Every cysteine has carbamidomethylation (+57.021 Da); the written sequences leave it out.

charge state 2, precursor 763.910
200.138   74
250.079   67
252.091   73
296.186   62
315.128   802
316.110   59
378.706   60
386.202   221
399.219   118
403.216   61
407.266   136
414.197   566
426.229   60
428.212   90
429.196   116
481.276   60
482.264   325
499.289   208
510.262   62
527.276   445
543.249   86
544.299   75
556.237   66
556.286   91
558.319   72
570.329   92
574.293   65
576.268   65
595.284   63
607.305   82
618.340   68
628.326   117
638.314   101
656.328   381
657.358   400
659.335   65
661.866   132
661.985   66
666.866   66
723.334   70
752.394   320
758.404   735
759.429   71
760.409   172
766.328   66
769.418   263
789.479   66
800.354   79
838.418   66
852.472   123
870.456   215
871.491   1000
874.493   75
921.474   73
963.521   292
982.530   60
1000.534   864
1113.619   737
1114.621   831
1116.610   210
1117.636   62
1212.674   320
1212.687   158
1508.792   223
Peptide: GEQVLEITSYFIK (confident)
Matched intensity: 68% | Cleavages seen: 8 of 12 | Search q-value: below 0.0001 | Protein's organism: Flavobacterium johnsoniae | Stretches of unproven order: G1-Q3, F11-K13
Explained peaks: b3 at 315.128, a4 at 386.202, y3 at 407.266, b4 at 414.197, a5 at 499.289, b5-NH3 at 510.262, b5 at 527.276, y4 at 570.329, a6 at 628.326, b6-H2O at 638.314, b6 at 656.328, y5 at 657.358, y11-H2O^2+ at 661.866, b7-NH3 at 752.394, y6 at 758.404, b7 at 769.418, b8 at 870.456, y7 at 871.491, y8-H2O at 982.530, y8 at 1000.534, y9 at 1113.619, y9 M+1 at 1114.621, y10 at 1212.687

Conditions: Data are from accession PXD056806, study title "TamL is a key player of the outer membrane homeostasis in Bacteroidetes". Sample source (organism): Flavobacterium johnsoniae. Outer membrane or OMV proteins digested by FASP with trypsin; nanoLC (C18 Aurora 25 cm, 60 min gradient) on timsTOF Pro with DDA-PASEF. The sample: medium: CYE medium. Enzyme used for proteolysis: trypsin. The experiment used timsTOF Pro as its mass spectrometer.